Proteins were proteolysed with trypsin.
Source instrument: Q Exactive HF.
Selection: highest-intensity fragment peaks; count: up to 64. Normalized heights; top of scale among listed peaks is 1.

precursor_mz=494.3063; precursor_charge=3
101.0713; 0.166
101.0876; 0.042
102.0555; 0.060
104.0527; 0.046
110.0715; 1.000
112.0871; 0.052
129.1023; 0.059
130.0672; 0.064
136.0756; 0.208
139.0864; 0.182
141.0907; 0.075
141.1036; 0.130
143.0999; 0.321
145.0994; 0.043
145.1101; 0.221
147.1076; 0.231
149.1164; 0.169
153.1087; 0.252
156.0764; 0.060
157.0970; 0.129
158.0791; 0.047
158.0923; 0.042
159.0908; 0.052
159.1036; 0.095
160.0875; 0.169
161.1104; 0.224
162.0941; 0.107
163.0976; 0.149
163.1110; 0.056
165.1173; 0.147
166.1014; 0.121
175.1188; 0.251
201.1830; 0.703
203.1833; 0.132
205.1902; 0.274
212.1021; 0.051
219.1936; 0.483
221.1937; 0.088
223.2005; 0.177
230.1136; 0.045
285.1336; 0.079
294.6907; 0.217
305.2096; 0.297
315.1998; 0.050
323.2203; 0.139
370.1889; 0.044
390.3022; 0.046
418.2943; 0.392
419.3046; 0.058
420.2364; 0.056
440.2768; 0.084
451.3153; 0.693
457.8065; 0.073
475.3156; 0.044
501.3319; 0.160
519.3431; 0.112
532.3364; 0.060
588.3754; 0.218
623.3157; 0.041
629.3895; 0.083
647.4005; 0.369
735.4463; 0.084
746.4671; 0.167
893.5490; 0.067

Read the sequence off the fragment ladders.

Precursor neutral mass is 1479.897 Da (m/z 494.3063, charge state 3+).

y series (read from the C-terminus; start 19.018, water plus a proton):
y1 451.3153: +432.2975 = K(+304.21)
y2 588.3754: +137.0601 = H
y3 735.4463: +147.0709 = F
MH+ - last y ion: 745.46 = a gap that this step does not resolve

b-ion series, N-terminus onward, starting at 1.007 (a proton):
b1 418.2943: +417.2870 = L/I with the terminal +304.21
b2 519.3431: +101.0488 = T
b3 647.4005: +128.0574 = Q
b4 746.4671: +99.0666 = V
Going from the last b ion to the whole peptide (MH+ minus water): 716.43 = a gap that this step does not resolve

Match = [iTRAQ8plex]-LTQVFHK[iTRAQ8plex], mass (calc.) = 1479.902 Da. These steps cannot tell L from I.

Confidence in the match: firm
Marked peaks:
451.3153 → y1
588.3754 → y2
294.6907 → y2²⁺
735.4463 → y3
418.2943 → b1
519.3431 → b2
647.4005 → b3
746.4671 → b4
501.3319 → b2-H2O
629.3895 → b3-H2O
390.3022 → a1
101.0713 → imm(Q)
110.0715 → imm(H)
305.2096 → tag ion